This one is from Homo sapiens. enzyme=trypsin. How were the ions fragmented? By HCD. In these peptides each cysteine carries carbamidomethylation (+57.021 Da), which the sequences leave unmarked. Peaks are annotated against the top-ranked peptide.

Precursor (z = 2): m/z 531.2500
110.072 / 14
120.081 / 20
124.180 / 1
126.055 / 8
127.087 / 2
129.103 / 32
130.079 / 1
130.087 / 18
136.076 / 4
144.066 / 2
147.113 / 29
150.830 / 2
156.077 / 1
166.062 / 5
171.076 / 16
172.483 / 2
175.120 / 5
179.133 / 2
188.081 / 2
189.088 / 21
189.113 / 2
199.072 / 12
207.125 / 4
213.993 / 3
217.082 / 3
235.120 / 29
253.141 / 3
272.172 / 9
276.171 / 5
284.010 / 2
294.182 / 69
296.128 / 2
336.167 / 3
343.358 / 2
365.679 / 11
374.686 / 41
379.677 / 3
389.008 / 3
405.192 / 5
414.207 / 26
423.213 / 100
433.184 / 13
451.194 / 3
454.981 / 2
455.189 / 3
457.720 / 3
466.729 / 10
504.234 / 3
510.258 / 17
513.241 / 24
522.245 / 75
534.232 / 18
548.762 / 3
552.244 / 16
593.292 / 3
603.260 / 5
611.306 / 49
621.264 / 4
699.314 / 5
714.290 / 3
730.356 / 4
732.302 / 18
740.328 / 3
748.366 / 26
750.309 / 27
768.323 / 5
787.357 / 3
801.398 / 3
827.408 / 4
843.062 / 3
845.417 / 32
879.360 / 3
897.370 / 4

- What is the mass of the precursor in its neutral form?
  The neutral mass is 1060.485 Da, from (m/z − 1.00728) × 2.

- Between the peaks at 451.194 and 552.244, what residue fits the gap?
  Here the gap is 101.050, a match for threonine (T) with its residue mass of 101.048.

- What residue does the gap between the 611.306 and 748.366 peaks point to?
  The gap amounts to 137.060; the matching residue is histidine (H) at residue mass 137.059.

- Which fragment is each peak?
  imm. H (110.072) | imm. F (120.081) | y1-H2O (129.103) | y1-NH3 (130.087) | y1 (147.113) | a2 (189.088) | b2-H2O (199.072) | PH-CO internal (207.125) | b2 (217.082) | PH internal (235.120) | y2-H2O (276.171) | y2 (294.182) | b3-H2O (296.128) | PHT internal (336.167) | y6-H2O++ (365.679) | y6++ (374.686) | y7-H2O++ (414.207) | y7++ (423.213) | b4-H2O (433.184) | b4 (451.194) | HTSE internal (455.189) | y8-H2O++ (457.720) | y8++ (466.729) | y4 (510.258) | parent-H2O++ (522.245) | b5-H2O (534.232) | b5 (552.244) | y5-H2O (593.292) | y5 (611.306) | b6-H2O (621.264) | PHTSEF internal (699.314) | y6-H2O (730.356) | a7 (740.328) | y6 (748.366) | b7-H2O (750.309) | b7 (768.323) | y7-H2O (827.408) | y7 (845.417) | b8-H2O (897.370)

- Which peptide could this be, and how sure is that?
  ESPHTSEFK (very high)

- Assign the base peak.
  The peak at m/z 423.213 is assigned to y7++, which represents the last 7 residues (PHTSEFK), charge 2+.